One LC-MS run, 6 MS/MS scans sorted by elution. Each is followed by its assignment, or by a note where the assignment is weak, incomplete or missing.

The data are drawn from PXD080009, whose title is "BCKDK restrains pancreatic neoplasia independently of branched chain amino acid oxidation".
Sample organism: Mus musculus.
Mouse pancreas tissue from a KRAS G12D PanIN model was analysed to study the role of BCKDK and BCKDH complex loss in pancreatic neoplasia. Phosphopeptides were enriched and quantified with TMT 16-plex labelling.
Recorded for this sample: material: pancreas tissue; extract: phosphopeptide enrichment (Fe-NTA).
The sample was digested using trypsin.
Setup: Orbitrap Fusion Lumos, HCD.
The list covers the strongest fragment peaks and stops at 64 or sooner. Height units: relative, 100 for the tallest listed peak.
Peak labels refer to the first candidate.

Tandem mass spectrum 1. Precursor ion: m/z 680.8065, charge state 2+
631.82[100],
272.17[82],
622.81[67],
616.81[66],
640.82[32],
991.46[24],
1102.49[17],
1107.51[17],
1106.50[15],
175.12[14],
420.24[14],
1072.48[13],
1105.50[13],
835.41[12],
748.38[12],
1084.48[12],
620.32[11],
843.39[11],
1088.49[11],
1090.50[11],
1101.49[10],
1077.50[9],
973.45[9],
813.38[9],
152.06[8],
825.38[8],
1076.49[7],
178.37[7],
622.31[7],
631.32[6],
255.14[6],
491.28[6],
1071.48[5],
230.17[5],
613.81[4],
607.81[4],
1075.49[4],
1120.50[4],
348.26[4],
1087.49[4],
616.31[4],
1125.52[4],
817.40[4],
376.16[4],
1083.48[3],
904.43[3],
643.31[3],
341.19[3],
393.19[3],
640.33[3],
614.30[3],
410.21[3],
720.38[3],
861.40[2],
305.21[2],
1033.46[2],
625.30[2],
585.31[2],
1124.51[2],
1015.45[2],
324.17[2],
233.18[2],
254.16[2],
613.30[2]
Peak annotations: 175.12 y1+, 272.17 y2+, 420.24 b1+, 491.28 b2+, 620.32 b3+, 748.38 b4+, 835.41 b5+, 254.16 y2-H2O+, 255.14 y2-NH3+, 341.19 y3-H3PO4+, 643.31 y6-H3PO4+, 843.39 y8-H3PO4+, 817.40 b5-H2O+, 904.43 b6-H2O+, 991.46 b7-H3PO4+, 720.38 a4+, 631.82 prec-H3PO4++, 305.21 whole tag
Putative peptide: (+304.21)-DAEQSSS(+79.97)PR
Posterior probability: 98%
Mods: a TMTpro tag on the N-terminus and phosphorylation on S7
Formula: C45[13C]7H87N14[15N]2O24P
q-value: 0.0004

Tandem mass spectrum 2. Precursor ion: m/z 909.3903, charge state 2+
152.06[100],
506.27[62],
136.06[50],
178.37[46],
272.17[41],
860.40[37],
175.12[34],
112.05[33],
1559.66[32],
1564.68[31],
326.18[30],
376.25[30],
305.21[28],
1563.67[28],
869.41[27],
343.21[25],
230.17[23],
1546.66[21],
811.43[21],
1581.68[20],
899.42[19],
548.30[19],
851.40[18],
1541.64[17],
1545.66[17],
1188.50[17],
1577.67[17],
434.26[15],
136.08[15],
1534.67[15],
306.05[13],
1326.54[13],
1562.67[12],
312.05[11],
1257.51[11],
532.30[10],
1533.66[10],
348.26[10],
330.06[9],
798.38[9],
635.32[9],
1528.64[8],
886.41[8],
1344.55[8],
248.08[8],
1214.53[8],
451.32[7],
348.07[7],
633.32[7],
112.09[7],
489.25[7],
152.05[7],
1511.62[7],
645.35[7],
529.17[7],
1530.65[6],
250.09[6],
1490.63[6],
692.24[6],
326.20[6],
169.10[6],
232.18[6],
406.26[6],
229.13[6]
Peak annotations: 175.12 y1+, 343.21 y3+, 506.27 y4+, 635.32 y5+, 798.38 y6+, 899.42 y7+, 1188.50 y9+, 376.25 b1+, 229.13 y2-NH3+, 326.18 y3-NH3+, 489.25 y4-NH3+, 1257.51 y10-H3PO4+, 1344.55 y11-H3PO4+, 532.30 b3-H3PO4+, 1214.53 b8-H3PO4+, 348.26 a1+, 860.40 prec-H3PO4++, 112.09 imm(R-NH3), 136.08 imm(Y), 305.21 whole tag
Putative peptide: (+304.21)-ASS(+79.97)C(+57.02)ETYEYPAR
Posterior probability: 90%
Not ruled out: (+304.21)-AS(+79.97)SC(+57.02)ETYEYPAR - 5%
The peaks do not settle the modification site.
Mods: a TMTpro tag on the N-terminus, phosphorylation on S3 and carbamidomethylation on C4
Formula: C68[13C]7H114N17[15N]2O29PS

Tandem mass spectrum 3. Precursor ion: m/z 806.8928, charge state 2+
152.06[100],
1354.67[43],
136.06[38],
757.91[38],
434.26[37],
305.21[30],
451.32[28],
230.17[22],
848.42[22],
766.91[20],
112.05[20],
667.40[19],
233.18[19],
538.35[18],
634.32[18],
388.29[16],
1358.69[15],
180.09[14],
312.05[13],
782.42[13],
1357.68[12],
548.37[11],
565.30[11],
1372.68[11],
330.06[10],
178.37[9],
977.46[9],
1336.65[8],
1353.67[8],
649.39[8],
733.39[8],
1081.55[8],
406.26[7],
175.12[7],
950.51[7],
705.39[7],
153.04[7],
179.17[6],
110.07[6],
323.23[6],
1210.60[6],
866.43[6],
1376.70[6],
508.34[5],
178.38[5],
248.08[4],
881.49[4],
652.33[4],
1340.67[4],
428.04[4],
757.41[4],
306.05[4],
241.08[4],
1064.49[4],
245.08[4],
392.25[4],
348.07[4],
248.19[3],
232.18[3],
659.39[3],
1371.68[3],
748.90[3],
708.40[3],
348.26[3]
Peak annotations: 451.32 y1+, 538.35 y2+, 667.40 y3+, 782.42 y4+, 881.49 y5+, 434.26 b1+, 565.30 b2+, 649.39 y3-H2O+, 950.51 y6-H3PO4+, 1081.55 y7-H3PO4+, 634.32 b3-H3PO4+, 733.39 b4-H3PO4+, 848.42 b5-H3PO4+, 977.46 b6-H3PO4+, 1064.49 b7-H3PO4+, 406.26 a1+, 757.91 prec-H3PO4++, 305.21 whole tag
Putative peptide: (+304.21)-EMS(+79.97)VDESK(+304.21)
Posterior probability: 99%
Mods: a TMTpro tag on the N-terminus, phosphorylation on S3 and a TMTpro tag on K8
Formula: C52[13C]14H112N11[15N]4O26PS

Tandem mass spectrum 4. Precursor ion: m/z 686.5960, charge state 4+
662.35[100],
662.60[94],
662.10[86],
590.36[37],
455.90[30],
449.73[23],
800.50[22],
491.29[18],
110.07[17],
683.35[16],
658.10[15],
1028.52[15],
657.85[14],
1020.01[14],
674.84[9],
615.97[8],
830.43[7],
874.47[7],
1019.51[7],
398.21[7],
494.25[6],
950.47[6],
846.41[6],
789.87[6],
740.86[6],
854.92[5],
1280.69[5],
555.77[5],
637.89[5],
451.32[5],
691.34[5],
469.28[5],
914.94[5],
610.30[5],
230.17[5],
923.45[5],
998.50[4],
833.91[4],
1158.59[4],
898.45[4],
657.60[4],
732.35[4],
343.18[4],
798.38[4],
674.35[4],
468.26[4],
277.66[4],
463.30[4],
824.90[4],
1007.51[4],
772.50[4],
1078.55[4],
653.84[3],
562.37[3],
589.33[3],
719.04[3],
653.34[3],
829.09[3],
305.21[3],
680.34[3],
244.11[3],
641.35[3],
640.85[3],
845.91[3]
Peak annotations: 491.29 b1+, 590.36 b2+, 800.50 b4+, 469.28 b5++, 1280.69 b8+, 640.85 b8++, 874.47 b12++, 398.21 y4-H3PO4+, 277.66 y5-H3PO4++, 683.35 y6-H3PO4+, 898.45 y8-H3PO4+, 449.73 y8-H3PO4++, 555.77 y10-H3PO4++, 740.86 y13-H3PO4++, 798.38 y14-H3PO4++, 854.92 y15-H3PO4++, 923.45 y16-H3PO4++, 1028.52 y18-H3PO4++, 463.30 a1+, 562.37 a2+, 772.50 a4+, 662.10 prec-H3PO4++++, 468.26 internal-DVRP, 691.34 internal-PLHLDD, 110.07 imm(H), 305.21 whole tag, 641.35 b8++ M+1, 662.35 prec-H3PO4++++ M+1, 662.60 prec-H3PO4++++ M+2
Putative peptide: (+304.21)-WVPLHLDDVRPDSQERPGS(+79.97)R
Posterior probability: 55%
Not ruled out: (+304.21)-WVPLHLDDVRPDS(+79.97)QERPGSR - 45%
The peaks do not settle the modification site.

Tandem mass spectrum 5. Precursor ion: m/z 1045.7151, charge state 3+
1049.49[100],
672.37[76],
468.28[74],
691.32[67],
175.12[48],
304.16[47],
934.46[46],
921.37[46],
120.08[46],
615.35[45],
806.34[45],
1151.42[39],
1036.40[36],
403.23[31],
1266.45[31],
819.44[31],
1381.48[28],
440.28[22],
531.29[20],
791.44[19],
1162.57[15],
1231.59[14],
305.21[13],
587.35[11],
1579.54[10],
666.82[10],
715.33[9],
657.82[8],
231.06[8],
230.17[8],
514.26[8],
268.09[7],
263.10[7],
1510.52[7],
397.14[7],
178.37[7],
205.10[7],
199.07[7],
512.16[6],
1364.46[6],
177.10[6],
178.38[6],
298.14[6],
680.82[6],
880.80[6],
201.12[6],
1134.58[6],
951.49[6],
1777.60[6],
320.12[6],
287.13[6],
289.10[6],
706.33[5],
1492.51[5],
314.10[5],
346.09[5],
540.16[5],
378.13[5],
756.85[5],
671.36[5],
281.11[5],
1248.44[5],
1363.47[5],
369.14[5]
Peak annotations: 175.12 y1+, 304.16 y2+, 403.23 y3+, 531.29 y4+, 691.32 y5+, 806.34 y6+, 921.37 y7+, 1036.40 y8+, 1151.42 y9+, 1266.45 y10+, 1381.48 y11+, 1510.52 y12+, 468.28 b1+, 615.35 b2+, 672.37 b3+, 819.44 b4+, 934.46 b5+, 1049.49 b6+, 1162.57 b7+, 287.13 y2-NH3+, 514.26 y4-NH3+, 1248.44 y10-H2O+, 1363.47 y11-H2O+, 1364.46 y11-NH3+, 1492.51 y12-H2O+, 1579.54 y13-H3PO4+, 1231.59 b8-H3PO4+, 440.28 a1+, 587.35 a2+, 791.44 a4+, 1134.58 a7+, 177.10 internal-FG-CO, 205.10 internal-FG, 231.06 internal-DD, 263.10 internal-FD, 289.10 internal-C(+57.02)Q, 320.12 internal-GFD, 346.09 internal-DDD, 378.13 internal-FDD, 120.08 imm(F), 305.21 whole tag
Putative peptide: (+304.21)-YFGFDDLS(+79.97)ES(+79.97)EDDDDDDC(+57.02)QVER
Posterior probability: 99%
Mods: a TMTpro tag on the N-terminus, phosphorylation on S8, phosphorylation on S10 and carbamidomethylation on C18
Formula: C117[13C]7H178N28[15N]2O59P2S
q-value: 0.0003

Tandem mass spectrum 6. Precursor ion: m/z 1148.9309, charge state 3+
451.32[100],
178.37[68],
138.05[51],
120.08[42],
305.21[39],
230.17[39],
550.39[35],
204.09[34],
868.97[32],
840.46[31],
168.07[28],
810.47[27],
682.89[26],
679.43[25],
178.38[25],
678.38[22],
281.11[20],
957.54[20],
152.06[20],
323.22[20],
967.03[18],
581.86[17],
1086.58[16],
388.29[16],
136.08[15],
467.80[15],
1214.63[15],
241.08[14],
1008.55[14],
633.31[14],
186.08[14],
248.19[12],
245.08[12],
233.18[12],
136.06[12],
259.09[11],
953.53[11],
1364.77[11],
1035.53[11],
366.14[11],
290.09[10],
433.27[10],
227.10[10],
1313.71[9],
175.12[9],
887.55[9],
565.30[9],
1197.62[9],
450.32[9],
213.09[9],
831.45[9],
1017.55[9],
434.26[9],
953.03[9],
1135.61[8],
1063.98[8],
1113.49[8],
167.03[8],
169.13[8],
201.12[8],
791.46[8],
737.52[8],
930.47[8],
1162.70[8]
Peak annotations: 451.32 y1+, 550.39 y2+, 679.43 y3+, 810.47 y4+, 957.54 y5+, 1086.58 y6+, 1214.63 y7+, 1313.71 y8+, 433.27 b1+, 1197.62 y7-NH3+, 467.80 b3-H3PO4++, 1162.70 b5-H3PO4+, 581.86 b5-H3PO4++, 1364.77 b7-H3PO4+, 682.89 b7-H3PO4++, 840.46 b10-H3PO4++, 868.97 b11-H3PO4++, 967.03 b13-H3PO4++, 1017.55 b14-H3PO4++, 201.12 internal-LS, 120.08 imm(F), 305.21 whole tag
Putative peptide: (+304.21)-QK(+304.21)S(+79.97)LDSDLSDGPVTVQEFMEVK(+304.21)
Posterior probability: 99%
Mods: a TMTpro tag on the N-terminus, a TMTpro tag on K2, phosphorylation on S3 and a TMTpro tag on K22
Formula: C129[13C]21H246N29[15N]6O51PS